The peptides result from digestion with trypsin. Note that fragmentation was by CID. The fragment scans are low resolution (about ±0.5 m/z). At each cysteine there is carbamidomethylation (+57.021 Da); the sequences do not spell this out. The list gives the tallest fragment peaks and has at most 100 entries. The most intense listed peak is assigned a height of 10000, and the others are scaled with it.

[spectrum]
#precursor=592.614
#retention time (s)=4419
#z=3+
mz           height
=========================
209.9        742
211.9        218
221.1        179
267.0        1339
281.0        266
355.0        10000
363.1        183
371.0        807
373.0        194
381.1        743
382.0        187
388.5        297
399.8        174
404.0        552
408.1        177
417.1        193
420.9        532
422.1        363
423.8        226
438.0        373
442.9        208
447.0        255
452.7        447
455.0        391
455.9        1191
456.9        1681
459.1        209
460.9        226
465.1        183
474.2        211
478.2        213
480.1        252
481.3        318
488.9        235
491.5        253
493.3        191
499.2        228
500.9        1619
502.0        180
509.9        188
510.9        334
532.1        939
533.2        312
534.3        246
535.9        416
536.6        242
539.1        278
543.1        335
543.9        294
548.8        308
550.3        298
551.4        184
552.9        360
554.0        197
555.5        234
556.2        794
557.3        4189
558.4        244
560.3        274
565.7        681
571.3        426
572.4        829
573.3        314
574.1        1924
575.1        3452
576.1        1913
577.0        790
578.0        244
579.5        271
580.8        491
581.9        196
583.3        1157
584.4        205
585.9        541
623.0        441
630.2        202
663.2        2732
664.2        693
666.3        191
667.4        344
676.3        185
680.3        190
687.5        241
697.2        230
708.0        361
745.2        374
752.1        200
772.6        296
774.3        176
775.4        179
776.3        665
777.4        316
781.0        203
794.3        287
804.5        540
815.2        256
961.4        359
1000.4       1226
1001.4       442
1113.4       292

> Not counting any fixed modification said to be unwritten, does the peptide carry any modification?
Modifications to report: none.

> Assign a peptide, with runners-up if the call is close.
TMEINPENAIMDELR 99%

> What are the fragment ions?
557.3 (b10 2+); 663.2 (y5); 500.9 (b9 2+); 267.0 (y4 2+); 1000.4 (b9); 532.1 (y4); 664.2 (y5 13C); 776.3 (y6); 1001.4 (b9 13C); 961.4 (y8); 481.3 (y8 2+); 777.4 (y6 13C); 533.2 (y4 13C); 1113.4 (b10); 815.2 (b7)

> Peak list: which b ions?
b7, b9 and b10.

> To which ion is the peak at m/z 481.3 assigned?
m/z 481.3 corresponds to y8 2+, i.e. the last 8 residues (NAIMDELR), charge 2+.

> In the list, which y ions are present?
y4, y5, y6 and y8.

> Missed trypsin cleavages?
Count: 0.